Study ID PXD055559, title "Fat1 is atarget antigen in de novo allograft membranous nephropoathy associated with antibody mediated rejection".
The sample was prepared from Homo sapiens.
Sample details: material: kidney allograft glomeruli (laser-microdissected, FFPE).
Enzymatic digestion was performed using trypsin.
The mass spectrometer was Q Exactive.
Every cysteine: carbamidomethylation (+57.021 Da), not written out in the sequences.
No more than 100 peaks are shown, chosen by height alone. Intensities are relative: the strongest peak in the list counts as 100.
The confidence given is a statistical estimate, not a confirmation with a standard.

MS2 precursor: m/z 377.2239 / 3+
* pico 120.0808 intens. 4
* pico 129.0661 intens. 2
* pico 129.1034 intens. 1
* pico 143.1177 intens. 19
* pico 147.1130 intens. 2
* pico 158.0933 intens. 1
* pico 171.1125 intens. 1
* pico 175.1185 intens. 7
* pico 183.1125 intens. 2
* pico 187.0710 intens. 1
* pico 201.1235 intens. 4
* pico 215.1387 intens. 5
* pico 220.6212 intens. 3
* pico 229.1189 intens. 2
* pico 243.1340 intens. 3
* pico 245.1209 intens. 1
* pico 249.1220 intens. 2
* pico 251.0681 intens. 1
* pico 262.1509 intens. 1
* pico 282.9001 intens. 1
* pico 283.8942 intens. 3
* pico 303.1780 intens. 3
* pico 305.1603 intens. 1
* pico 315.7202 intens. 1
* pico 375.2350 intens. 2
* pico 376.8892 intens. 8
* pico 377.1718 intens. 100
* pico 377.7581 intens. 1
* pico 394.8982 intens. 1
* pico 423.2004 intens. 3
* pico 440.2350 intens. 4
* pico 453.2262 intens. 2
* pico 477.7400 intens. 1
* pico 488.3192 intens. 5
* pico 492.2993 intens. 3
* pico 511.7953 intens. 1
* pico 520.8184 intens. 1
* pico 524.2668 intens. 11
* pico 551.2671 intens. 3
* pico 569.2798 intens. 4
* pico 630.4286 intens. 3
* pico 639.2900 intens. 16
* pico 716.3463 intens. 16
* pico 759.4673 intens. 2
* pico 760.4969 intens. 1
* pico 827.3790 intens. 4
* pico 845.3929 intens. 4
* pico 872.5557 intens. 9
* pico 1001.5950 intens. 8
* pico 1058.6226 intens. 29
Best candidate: AGELEK[+14.0157]IISR
Reliability: 0.90
Modifications: methylation on K6
Elemental formula: C49H88N14O16
Theoretical neutral mass: 1128.6503 Da
Intensity explained: 24%
Backbone bonds with an ion: 9 of 9
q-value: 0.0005
From protein: Collagen alpha-3(IV) chain (COL4A3, Q01955)
Precursor neutral mass: 1128.650 Da
Residues whose order the peaks leave open: none
Peaks accounted for: 1058.62 [y9], 872.56 [y7], 1001.60 [y8], 175.12 [y1], 488.32 [y4], 630.43 [y5], 492.30 [y8-H2O++], 375.24 [y3], 129.07 [b2], 759.47 [y6], 262.15 [y2], 158.09 [y1-NH3], 315.72 [y5++], 245.12 [y2-NH3]